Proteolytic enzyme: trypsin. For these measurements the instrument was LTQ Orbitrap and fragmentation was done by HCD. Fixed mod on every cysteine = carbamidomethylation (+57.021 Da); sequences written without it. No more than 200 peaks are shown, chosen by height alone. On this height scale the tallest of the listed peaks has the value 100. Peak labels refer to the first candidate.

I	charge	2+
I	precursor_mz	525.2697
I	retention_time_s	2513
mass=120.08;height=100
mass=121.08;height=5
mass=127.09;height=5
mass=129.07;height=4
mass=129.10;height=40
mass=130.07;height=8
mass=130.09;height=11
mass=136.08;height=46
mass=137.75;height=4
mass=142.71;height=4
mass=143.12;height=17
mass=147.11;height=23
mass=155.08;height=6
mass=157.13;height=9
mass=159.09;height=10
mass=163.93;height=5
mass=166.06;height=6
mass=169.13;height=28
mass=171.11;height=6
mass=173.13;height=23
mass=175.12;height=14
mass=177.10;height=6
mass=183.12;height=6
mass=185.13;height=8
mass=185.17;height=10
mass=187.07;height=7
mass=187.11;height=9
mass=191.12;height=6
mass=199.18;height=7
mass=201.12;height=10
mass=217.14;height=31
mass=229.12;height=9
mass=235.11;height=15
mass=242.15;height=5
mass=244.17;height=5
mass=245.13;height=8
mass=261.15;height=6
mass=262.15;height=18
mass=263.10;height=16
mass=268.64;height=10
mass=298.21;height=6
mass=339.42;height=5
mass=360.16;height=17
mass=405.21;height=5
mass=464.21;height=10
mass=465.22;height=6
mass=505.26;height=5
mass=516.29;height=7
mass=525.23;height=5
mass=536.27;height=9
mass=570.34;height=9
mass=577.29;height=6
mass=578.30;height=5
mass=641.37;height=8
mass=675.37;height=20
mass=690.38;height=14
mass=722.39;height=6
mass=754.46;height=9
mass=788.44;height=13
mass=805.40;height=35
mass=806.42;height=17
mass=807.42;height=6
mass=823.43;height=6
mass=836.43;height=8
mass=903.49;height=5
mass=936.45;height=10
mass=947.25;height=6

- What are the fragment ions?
  175.12,y1
262.15,y2
464.21,y4
577.29,y5
690.38,y6
805.40,y7
936.45,y8
245.13,b2
360.16,b3
217.14,a2
465.22,y4 isotope

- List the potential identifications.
  #1 LMDLLSDSR (almost certain)

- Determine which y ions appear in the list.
  y1, y2, y4, y5, y6, y7 and y8.

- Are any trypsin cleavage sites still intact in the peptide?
  None were missed.

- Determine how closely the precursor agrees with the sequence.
  Calculated m/z 525.2684 implies an error of +2.4 ppm.